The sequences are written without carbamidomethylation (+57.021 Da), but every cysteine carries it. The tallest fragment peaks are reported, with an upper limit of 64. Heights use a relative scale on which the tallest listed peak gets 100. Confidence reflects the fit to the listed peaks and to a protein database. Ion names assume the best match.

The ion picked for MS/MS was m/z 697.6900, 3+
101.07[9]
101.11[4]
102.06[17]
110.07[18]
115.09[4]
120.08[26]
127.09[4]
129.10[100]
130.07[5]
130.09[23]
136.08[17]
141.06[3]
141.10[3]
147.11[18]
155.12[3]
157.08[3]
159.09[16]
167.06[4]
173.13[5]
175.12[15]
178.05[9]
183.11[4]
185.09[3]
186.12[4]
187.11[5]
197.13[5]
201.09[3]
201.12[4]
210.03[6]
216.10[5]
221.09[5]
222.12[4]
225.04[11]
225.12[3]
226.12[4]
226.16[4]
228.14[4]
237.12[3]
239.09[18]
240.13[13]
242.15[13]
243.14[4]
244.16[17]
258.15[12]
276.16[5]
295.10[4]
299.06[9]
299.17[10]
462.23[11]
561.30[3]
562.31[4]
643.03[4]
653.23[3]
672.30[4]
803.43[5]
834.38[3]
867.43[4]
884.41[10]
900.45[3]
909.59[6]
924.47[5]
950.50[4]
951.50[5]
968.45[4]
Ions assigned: 101.07 = imm(Q); 101.11 = a1; 102.06 = imm(E); 120.08 = imm(F); 129.10 = y1-18; 130.09 = y1-17; 147.11 = y1; 159.09 = imm(W); 183.11 = b2-17; 216.10 = internal-GGT; 240.13 = b3-17; 258.15 = y2-18; 276.16 = y2; 462.23 = y3; 561.30 = y4; 562.31 = y4 iso1; 803.43 = y6; 884.41 = b10; 950.50 = y7; 951.50 = y7 iso1
ID: KAGGTGPGEEKQFLEVWEK with an M+1 precursor (high)
Modified residues: none; Chemical formula: C94H144N24O30; Monoisotopic mass: 2089.0480 Da; Cleavages seen: 7 of 18; Precursor neutral mass: 2090.048 Da (M+1 peak)

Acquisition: In terms of species, the sample is from Homo sapiens. Sample details: material: peripheral blood mononuclear cells; treatment: untreated control; extract: cytoplasmic proteins; method: LC-MS/MS, Q Exactive. The protein sample was treated with trypsin for digestion. Fragmentation = HCD.